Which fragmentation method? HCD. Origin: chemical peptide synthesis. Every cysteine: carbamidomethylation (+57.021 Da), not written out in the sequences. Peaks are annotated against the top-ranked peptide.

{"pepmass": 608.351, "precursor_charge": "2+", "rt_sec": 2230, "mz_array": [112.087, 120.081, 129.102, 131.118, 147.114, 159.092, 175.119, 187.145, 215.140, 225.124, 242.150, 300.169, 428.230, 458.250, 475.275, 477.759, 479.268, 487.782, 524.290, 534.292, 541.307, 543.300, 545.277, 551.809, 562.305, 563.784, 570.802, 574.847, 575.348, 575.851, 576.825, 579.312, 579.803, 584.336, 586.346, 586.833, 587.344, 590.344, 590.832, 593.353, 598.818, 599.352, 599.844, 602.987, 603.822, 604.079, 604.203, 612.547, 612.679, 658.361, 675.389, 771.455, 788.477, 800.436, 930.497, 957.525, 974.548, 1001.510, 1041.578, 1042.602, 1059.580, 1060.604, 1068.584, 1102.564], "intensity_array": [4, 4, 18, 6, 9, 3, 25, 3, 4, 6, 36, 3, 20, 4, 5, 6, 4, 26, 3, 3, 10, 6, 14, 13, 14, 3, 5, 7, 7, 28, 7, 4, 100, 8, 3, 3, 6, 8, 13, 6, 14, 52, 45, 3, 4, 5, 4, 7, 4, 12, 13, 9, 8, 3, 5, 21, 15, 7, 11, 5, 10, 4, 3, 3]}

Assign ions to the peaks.
| m/z | ion |
|---|---|
| 175.119 | y1 +R |
| 475.275 | y4 +GSR |
| 562.305 | y5 +S |
| 675.389 | y6 +L |
| 788.477 | y7 +L |
| 974.548 | y8 +W |
| 487.782 | y8²⁺ |
| 551.809 | y9²⁺ +Q |
| 242.150 | b2 +LQ |
| 428.230 | b3 +W |
| 541.307 | b4 +L |
| 1041.578 | b9 |
| 458.250 | y4-NH3 |
| 545.277 | y5-NH3 |
| 658.361 | y6-NH3 |
| 771.455 | y7-NH3 |
| 957.525 | y8-NH3 |
| 479.268 | y8-NH3²⁺ |
| 543.300 | y9-NH3²⁺ |
| 225.124 | b2-NH3 |
| 524.290 | b4-NH3 |
| 599.352 | p-H2O²⁺ |
| 599.844 | p-NH3²⁺ |
| 300.169 | internal WL |
| 112.087 | R-NH3 immonium |
| 159.092 | W immonium |

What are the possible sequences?
- LQWLLSGSRR - 99%

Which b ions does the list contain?
b2, b3, b4 and b9.

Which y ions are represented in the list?
y1, y4, y5, y6, y7, y8 and y9.

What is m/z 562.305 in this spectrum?
Peak at m/z 562.305, assigned y5: the last 5 residues (SGSRR), charge 1+.